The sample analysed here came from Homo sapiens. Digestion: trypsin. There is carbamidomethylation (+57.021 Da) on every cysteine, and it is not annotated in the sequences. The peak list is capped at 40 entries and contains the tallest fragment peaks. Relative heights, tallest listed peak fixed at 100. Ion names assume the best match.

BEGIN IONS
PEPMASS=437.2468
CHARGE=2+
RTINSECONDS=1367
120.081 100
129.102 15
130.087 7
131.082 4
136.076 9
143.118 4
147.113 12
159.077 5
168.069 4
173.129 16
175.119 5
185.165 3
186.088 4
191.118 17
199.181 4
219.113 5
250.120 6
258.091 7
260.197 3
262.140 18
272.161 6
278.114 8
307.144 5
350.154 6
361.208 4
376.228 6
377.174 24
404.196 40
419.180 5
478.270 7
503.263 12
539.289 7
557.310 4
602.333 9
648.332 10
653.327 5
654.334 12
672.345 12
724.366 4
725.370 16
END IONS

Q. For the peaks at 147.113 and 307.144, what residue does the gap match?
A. Taking the difference yields 160.031, in agreement with cysteine (C) with carbamidomethylation, residue mass 160.031.

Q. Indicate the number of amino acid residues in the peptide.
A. Number of residues: 8.

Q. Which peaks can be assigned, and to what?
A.
y1 +K: 147.11
y2 +C: 307.14
y3 +P: 404.20
y4 +V: 503.26
y5 +V: 602.33
b2 +TG: 159.08
b3 +I: 272.16
y1-H2O: 129.10
y1-NH3: 130.09
a2: 131.08

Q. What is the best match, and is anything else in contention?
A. TGIVVPCK, almost certain, 99%

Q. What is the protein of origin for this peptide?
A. Partitioning defective 3 homolog B (PARD3B, Q8TEW8), residues 10 to 17.

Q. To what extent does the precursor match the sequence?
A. The computed m/z is 437.2468; the error is therefore +0.1 ppm.

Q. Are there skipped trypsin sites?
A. Count: 0.

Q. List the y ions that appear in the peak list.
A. y1, y2, y3, y4 and y5.